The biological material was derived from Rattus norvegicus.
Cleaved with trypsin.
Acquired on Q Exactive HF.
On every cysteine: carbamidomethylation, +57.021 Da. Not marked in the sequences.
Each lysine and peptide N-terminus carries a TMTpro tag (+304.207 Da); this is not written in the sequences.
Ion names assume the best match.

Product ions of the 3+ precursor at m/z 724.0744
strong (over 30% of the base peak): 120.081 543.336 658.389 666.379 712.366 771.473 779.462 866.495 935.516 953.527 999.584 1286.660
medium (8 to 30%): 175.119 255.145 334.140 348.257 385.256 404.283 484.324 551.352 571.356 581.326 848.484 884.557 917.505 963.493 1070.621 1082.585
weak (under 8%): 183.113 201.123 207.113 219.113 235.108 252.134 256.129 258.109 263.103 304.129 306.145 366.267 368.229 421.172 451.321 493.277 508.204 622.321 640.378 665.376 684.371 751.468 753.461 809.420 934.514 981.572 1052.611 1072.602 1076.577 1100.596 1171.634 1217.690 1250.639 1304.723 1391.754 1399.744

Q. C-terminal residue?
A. Arginine, written R.

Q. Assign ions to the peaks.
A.
175.119  y1+ +R
385.256  y3+ +LP
484.324  y4+ +V
571.356  y5+ +S
658.389  y6+ +S
771.473  y7+ +L
884.557  y8+ +L
999.584  y9+ +D
1070.621  y10+ +A
1217.690  y11+ +F
1304.723  y12+ +S
1391.754  y13+ +S
404.283  b1+ +V
551.352  b2+ +F
666.379  b3+ +D
779.462  b4+ +I
866.495  b5+ +S
953.527  b6+ +S
1100.596  b7+ +F
1171.634  b8+ +A
1286.660  b9+ +D
1399.744  b10+ +L
255.145  y2-NH3+
368.229  y3-NH3+
640.378  y6-H2O+
753.461  y7-H2O+
981.572  y9-H2O+
1052.611  y10-H2O+
848.484  b5-H2O+
935.516  b6-H2O+
1082.585  b7-H2O+
751.468  a4+
1072.602  a7+
183.113  internal IS-H2O
201.123  internal IS
207.113  internal SF-CO
219.113  internal FA
235.108  internal SF
263.103  internal FD
306.145  internal SFA
334.140  internal FAD
421.172  internal SFAD
120.081  F immonium

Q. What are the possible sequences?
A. VFDISSFADLLSSVLPR
Reliability: 0.99

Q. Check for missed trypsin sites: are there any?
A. None present.

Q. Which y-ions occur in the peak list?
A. y1, y3, y4, y5, y6, y7, y8, y9, y10, y11, y12 and y13.

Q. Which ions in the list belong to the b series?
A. b1, b2, b3, b4, b5, b6, b7, b8, b9 and b10.